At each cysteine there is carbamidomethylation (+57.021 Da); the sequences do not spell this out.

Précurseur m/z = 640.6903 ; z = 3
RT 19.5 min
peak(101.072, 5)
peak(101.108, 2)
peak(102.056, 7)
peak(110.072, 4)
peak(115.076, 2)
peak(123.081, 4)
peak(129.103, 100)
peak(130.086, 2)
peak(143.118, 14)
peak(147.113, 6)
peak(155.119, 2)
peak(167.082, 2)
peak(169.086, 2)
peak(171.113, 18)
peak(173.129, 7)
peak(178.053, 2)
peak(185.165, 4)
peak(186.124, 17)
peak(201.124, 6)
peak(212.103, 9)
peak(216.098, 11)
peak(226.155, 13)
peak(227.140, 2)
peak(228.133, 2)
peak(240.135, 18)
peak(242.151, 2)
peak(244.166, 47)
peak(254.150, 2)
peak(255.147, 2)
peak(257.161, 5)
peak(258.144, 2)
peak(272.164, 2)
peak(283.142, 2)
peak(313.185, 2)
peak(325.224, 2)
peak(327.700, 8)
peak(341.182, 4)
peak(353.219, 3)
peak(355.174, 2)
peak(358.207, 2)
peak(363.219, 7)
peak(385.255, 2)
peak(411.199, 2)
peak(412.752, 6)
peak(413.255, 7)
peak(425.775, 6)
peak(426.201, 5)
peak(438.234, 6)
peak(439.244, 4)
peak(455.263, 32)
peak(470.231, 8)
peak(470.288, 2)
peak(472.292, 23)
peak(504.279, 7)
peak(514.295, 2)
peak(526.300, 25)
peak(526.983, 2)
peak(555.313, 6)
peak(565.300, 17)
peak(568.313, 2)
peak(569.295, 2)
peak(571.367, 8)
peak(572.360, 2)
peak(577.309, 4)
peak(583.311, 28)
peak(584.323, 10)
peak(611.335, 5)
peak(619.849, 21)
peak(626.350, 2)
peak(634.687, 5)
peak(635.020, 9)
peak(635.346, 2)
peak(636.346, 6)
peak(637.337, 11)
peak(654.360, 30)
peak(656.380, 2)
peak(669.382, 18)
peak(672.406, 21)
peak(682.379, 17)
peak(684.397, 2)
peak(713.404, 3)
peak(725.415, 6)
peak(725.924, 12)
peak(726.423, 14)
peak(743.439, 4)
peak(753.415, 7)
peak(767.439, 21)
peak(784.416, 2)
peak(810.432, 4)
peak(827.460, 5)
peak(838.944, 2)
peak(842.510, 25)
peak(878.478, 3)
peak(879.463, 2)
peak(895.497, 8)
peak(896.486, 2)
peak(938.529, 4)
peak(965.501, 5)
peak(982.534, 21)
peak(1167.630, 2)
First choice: [Gln->pyro-Glu]-QTEKLVAGKSQIQAPNPK [99%]
Modified residues: cyclisation to pyroglutamate on the N-terminus
Formula: C84H142N24O27
Matched intensity: 76%
Cleavages seen: 15 of 17
Protein match: Semenogelin-1 (SEMG1, P04279)
Position in protein: 377-394
Protein's organism: Homo sapiens
Neutral mass: 1919.049 Da
Fragment matches: 147.113 is y1, 244.166 is y2, 358.207 is y3, 455.263 is y4, 228.133 is y4 2+, 526.300 is y5, 654.360 is y6, 767.439 is y7, 895.497 is y8, 982.534 is y9, 1167.630 is y11, 584.323 is y11 2+, 619.849 is y12 2+, 669.382 is y13 2+, 725.924 is y14 2+, 526.983 is y15 3+, 470.231 is b4, 583.311 is b5, 682.379 is b6, 753.415 is b7, 810.432 is b8, 938.529 is b9, 577.309 is b11 2+, 838.944 is b16 2+, 129.103 is y1-H2O, 130.086 is y1-NH3, 226.155 is y2-H2O, 227.140 is y2-NH3, 341.182 is y3-NH3, 438.234 is y4-NH3, 637.337 is y6-NH3, 878.478 is y8-NH3, 965.501 is y9-NH3, 611.335 is y12-NH3 2+, 896.486 is y17-NH3 2+, 565.300 is b5-H2O, 504.279 is b10-H2O 2+, 568.313 is b11-H2O 2+, 555.313 is a5, 634.687 is precursor-H2O 3+, 635.020 is precursor-NH3 3+, 143.118 is VA-CO internal, 171.113 is VA internal, 186.124 is GK internal, 212.103 is PN internal, 216.098 is SQ internal, 240.135 is EK-H2O internal, 242.151 is QI internal, 257.161 is AGK internal, 258.144 is EK internal, 283.142 is APN internal, 313.185 is IQA internal, 411.199 is QAPN internal, 101.072 is Imm-Q, 101.108 is Imm-K, 102.056 is Imm-E, 726.423 is y14 2+ isotope

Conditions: Sample origin: Homo sapiens. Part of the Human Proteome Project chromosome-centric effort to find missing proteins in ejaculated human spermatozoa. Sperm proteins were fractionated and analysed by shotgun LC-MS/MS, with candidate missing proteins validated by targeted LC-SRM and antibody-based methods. Note that fragmentation was by HCD.